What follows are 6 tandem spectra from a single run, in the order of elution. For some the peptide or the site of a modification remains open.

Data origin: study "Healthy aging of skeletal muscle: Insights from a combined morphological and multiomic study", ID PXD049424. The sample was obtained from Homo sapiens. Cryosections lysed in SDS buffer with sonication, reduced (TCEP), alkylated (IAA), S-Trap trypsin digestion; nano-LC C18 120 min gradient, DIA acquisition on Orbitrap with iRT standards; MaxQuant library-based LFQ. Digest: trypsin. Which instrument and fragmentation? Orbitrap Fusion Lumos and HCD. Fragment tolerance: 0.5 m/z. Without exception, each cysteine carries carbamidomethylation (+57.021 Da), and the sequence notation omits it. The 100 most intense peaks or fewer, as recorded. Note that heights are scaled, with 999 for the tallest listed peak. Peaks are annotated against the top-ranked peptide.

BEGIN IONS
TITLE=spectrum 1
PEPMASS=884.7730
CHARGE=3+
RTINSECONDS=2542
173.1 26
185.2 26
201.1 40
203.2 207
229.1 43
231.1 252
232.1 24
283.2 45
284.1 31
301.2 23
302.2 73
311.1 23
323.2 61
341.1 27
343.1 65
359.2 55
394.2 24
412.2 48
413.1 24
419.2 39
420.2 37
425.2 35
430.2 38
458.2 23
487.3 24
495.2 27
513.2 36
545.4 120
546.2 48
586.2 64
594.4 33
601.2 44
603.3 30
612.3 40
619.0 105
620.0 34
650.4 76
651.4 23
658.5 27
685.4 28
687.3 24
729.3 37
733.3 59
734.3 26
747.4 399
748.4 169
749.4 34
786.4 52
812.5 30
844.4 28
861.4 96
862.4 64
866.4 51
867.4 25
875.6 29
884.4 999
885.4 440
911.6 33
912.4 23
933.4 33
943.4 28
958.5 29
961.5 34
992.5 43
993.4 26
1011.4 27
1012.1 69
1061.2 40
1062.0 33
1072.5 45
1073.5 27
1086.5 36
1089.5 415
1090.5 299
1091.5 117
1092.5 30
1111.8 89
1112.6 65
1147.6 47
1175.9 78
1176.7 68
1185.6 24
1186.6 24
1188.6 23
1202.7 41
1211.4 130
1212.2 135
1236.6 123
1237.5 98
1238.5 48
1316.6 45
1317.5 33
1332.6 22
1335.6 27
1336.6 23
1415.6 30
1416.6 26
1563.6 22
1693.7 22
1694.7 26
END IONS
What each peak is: y9 at 1089.5, y6 at 747.4, y9+i at 1090.5, b2 at 231.1, a2 at 203.2, y6+i at 748.4, y22^2 at 1211.4, y10 at 1236.6, y9^2 at 545.4, y10^2 at 619.0, y10+i at 1237.5, y7 at 861.4, y19^2 at 1111.8, y21^2 at 1175.9, y5 at 650.4, b3 at 302.2, y7+i at 862.4, b4 at 359.2, b5-H2O at 412.2, b13 at 1316.6, y9-NH3 at 1072.5, y8 at 992.5, y18^2 at 1061.2, b7-H2O at 612.3, b5 at 430.2, y6-H2O at 729.3, b6-H2O at 513.2, y3 at 425.2, y16^2 at 961.5, y15^2 at 911.6, b13+i at 1317.5, b9-H2O at 812.5, b14 at 1415.6, b10 at 958.5, y7-NH3 at 844.4, y11 at 1335.6, b4-H2O at 341.1, y14+i at 1694.7, y8+i at 993.4, b14+i at 1416.6, b22-H2O^2 at 1186.6, y5+i at 651.4, y11+i at 1336.6, b12 at 1188.6, y14 at 1693.7
Best hit: TEAGATVTVKDDQVFPMNPPKYDK via the M+1 peak (70%); else TEAGATVTVKDDQ[Deamidated]VFPMNPPKYDK (10%); else TEAGATVTVKDDQVFPMN[Deamidated]PPKYDK (5%)
Species: Homo sapiens

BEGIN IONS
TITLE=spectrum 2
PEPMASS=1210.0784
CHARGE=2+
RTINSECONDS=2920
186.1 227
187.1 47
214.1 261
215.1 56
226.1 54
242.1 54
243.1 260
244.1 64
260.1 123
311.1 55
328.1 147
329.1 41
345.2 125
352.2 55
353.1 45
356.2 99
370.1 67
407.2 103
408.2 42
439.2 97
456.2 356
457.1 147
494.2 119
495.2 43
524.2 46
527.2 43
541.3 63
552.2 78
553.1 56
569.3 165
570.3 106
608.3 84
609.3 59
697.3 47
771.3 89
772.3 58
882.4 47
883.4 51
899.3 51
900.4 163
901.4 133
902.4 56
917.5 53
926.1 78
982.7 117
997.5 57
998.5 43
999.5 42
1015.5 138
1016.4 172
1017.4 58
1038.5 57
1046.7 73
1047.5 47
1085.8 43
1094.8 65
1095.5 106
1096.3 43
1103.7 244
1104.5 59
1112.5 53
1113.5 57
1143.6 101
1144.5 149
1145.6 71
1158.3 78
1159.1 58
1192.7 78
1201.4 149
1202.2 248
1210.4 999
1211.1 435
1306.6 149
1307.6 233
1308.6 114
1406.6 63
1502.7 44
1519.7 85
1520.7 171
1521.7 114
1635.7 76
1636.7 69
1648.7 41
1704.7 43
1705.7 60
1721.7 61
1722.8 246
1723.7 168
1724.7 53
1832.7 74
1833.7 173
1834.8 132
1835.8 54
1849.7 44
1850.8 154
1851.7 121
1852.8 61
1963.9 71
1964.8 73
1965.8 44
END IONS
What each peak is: b4 at 456.2, b2 at 214.1, y14 at 1722.8, y18^2 at 1103.7, y10 at 1307.6, a2 at 186.1, y8 at 1016.4, y12 at 1520.7, y14+i at 1723.7, b5 at 569.3, y15 at 1850.8, y9 at 1144.5, precursor-H2O^2 at 1201.4, b4+i at 457.1, b3 at 328.1, y7 at 901.4, y2 at 260.1, y15+i at 1851.7, y4 at 494.2, y16^2 at 982.7, y12+i at 1521.7, y10+i at 1308.6, b10-NH3 at 1095.5, y3 at 407.2, b4-NH3 at 439.2, b5-NH3 at 552.2, y15^2 at 926.1, y13 at 1635.7, y17^2 at 1046.7, y16+i at 1964.8, y9+i at 1145.6, y16 at 1963.9, y13+i at 1636.7, a5 at 541.3, y11 at 1406.6, y14-NH3 at 1705.7, y8+i at 1017.4, y6 at 772.3, y7+i at 902.4, b3-NH3 at 311.1, y2-H2O at 242.1, b10 at 1112.5, y7-H2O at 883.4, b8 at 899.3, b8-NH3 at 882.4, b6 at 697.3, y12-H2O at 1502.7, b10-NH3+i at 1096.3, y4+i at 495.2
Best hit: NVNQIQSDNVYKDEYN[Deamidated]SFLK (50%); else NVNQIQSDN[Deamidated]VYKDEYNSFLK (20%)

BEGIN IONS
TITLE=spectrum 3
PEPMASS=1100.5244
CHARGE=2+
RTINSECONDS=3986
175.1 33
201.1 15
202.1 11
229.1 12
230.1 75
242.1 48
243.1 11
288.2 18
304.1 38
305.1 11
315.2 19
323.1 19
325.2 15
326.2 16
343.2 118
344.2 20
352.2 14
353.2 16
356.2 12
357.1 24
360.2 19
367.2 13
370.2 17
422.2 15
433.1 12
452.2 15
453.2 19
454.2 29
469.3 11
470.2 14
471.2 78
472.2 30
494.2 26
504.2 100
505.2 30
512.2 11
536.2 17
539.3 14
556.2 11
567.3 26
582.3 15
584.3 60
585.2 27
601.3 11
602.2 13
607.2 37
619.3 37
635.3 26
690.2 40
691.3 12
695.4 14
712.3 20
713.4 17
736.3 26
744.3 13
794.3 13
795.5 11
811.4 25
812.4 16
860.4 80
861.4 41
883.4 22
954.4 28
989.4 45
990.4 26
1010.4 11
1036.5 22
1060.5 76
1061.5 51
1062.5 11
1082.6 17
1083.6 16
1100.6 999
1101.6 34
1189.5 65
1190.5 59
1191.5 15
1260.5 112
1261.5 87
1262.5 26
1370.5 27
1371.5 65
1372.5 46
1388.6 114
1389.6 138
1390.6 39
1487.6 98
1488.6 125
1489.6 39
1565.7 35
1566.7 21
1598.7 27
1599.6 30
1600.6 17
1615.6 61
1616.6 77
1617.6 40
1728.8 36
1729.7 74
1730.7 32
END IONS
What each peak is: b3 at 343.2, y13 at 1388.6, y12 at 1260.5, y4 at 504.2, y14 at 1487.6, y12+i at 1261.5, y8 at 860.4, b4 at 471.2, y15 at 1616.6, y10 at 1060.5, b2 at 230.1, y16 at 1729.7, y11 at 1189.5, y13-NH3 at 1371.5, b5 at 584.3, y11+i at 1190.5, y10+i at 1061.5, y13-NH3+i at 1372.5, y9 at 989.4, y8+i at 861.4, y6 at 690.2, y15+i at 1617.6, y2 at 304.1, y5 at 619.3, y1 at 175.1, y16+i at 1730.7, b4+i at 472.2, y4+i at 505.2, b4-NH3 at 454.2, b5+i at 585.2, y15-H2O at 1598.7, y9+i at 990.4, b5-NH3 at 567.3, a3 at 315.2, b4-H2O at 453.2, b3-NH3 at 326.2, b7 at 812.4, b3-H2O at 325.2, y5-NH3 at 602.2, y14^2 at 744.3, b7-H2O at 794.3, y3 at 433.1, y6+i at 691.3, a5 at 556.2
Best hit: NDLQLQ[Deamidated]VQAEAEGLADAEER (55%); else NDLQLQVQAEAEGLADAEER via the M+1 peak (40%)
Species: Homo sapiens

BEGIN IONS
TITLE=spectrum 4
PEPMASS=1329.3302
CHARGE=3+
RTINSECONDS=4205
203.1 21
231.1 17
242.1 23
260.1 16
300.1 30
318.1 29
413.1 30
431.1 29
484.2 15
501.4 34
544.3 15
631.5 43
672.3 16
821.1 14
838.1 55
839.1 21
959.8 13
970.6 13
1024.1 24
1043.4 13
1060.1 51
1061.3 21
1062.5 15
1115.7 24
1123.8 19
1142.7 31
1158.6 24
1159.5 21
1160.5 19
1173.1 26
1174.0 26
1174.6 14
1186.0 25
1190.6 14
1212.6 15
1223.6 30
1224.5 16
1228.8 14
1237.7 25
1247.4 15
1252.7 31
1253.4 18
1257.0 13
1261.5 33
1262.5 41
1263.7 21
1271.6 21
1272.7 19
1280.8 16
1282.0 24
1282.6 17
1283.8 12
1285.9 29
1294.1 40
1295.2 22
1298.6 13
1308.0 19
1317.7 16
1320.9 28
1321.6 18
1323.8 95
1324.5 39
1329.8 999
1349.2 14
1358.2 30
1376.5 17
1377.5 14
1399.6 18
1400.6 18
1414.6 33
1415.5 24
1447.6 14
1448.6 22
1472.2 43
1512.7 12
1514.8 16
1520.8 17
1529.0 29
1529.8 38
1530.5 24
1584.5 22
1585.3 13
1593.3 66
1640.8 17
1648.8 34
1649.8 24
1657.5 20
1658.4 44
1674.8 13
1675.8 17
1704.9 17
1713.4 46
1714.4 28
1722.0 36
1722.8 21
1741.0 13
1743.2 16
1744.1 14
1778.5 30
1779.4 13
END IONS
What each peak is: y27^2 at 1593.3, y14^2 at 838.1, y18^2 at 1060.1, y25^2 at 1472.2, y10^2 at 631.5, y22^2 at 1294.1, y29^2 at 1722.0, y4 at 501.4, y10 at 1261.5, y24^2 at 1414.6, y32^3 at 1252.7, y30^2 at 1778.5, b3-H2O at 300.1, y23^2 at 1358.2, y31^3 at 1223.6, b4-H2O at 413.1, y33^3 at 1285.9, b4 at 431.1, y26^2 at 1529.0, b3 at 318.1, y21^2 at 1237.7, b10 at 1158.6, a2 at 203.1, b11 at 1271.6, b10+i at 1159.5, b11+i at 1272.7, b12 at 1399.6, b12+i at 1400.6, b14 at 1640.8, b2 at 231.1, y11 at 1376.5, b6 at 672.3, b30^2 at 1743.2, y2 at 260.1, b33^3 at 1280.8, b5 at 544.3, b14^2 at 821.1, y11+i at 1377.5, y12 at 1447.6, y9 at 1190.6, y14 at 1674.8, b13 at 1512.7
Best hit: MVSLLQEKNDLQLQVQAEQ[Deamidated]DNLADAEERCDQLIK (35%); else MVSLLQEKNDLQLQVQAEQDN[Deamidated]LADAEERCDQLIK (15%); else MVSLLQEKNDLQLQ[Deamidated]VQAEQDNLADAEERCDQLIK (15%); else MVSLLQEKNDLQLQVQ[Deamidated]AEQDNLADAEERCDQLIK (15%)
Species: Homo sapiens

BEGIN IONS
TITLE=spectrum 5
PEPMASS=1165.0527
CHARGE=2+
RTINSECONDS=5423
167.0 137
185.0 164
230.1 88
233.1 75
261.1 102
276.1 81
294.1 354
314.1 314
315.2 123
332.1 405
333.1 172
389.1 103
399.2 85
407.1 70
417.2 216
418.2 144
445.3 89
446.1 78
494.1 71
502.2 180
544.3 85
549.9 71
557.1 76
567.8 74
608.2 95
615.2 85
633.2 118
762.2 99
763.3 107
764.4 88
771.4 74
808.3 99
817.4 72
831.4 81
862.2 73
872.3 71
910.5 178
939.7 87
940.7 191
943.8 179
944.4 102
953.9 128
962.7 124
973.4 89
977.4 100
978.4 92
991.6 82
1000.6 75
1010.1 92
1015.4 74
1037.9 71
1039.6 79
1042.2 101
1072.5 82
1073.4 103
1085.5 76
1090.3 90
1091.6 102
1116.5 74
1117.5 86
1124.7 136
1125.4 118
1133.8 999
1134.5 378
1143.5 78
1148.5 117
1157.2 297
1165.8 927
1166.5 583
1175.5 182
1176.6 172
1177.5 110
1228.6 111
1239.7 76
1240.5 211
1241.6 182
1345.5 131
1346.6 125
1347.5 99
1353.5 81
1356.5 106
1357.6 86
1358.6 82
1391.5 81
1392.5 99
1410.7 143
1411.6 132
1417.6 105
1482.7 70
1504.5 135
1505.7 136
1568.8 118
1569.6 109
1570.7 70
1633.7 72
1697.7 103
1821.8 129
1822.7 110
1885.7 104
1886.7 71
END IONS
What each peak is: b3 at 332.1, y2 at 294.1, b3-H2O at 314.1, a4 at 417.2, b5 at 502.2, b2 at 185.0, b2-H2O at 167.0, b6 at 633.2, b13 at 1356.5, y3-H2O at 389.1, b10 at 977.4, b7 at 762.2, y5 at 608.2, b11 at 1090.3, b4 at 445.3, y8 at 973.4, b13+i at 1357.6, b6-H2O at 615.2, b11-H2O at 1072.5, y2-H2O at 276.1, b8-H2O at 831.4, y9-NH3 at 1085.5, y10 at 1239.7, y20^2 at 1116.5, y6 at 771.4, y4 at 494.1, y7 at 872.3, y3 at 407.1
Best hit: PSFIGMESAGIHETTYNSIM[Oxidation]K (99%)
Specificity: one end was not made by the enzyme

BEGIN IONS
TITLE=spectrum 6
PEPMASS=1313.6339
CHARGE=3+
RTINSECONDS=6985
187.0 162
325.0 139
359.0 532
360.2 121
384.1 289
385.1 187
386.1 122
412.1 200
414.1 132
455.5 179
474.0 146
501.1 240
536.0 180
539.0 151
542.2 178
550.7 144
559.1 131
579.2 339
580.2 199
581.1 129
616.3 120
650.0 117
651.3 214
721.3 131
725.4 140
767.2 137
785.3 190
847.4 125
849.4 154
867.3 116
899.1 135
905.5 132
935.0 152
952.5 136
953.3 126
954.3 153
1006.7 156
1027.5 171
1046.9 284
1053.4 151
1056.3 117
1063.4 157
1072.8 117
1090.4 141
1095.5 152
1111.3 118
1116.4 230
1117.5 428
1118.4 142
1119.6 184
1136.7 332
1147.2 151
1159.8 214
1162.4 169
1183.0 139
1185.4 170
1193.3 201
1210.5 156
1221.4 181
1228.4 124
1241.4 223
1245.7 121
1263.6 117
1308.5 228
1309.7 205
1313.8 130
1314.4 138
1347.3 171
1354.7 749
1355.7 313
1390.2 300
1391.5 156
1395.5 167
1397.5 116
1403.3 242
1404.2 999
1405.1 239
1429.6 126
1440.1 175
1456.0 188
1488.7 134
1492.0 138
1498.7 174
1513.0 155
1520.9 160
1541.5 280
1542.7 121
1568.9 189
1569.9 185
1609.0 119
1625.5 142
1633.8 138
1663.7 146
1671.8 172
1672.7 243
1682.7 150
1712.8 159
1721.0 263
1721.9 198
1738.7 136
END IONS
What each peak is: y24^2 at 1354.7, y3 at 359.0, y5 at 579.2, y26-H3PO4^2 at 1390.2, b4-H2O at 384.1, y25^2 at 1403.3, b5 at 501.1, y11-H3PO4 or b12-H2O at 1116.4, y22^2 at 1241.4, b28-H3PO4^2 at 1440.1, b2 at 187.0, y16-H3PO4 at 1712.8, b11 at 1063.4, y8 at 849.4, y30^2 at 1633.8, y7 at 721.3, y3+i at 360.2, y6 at 650.0
Best hit: DATNVGDEGGFAPNILENNEALELLKT[Phospho]AIQAAGYPDK (95%)
Species: Homo sapiens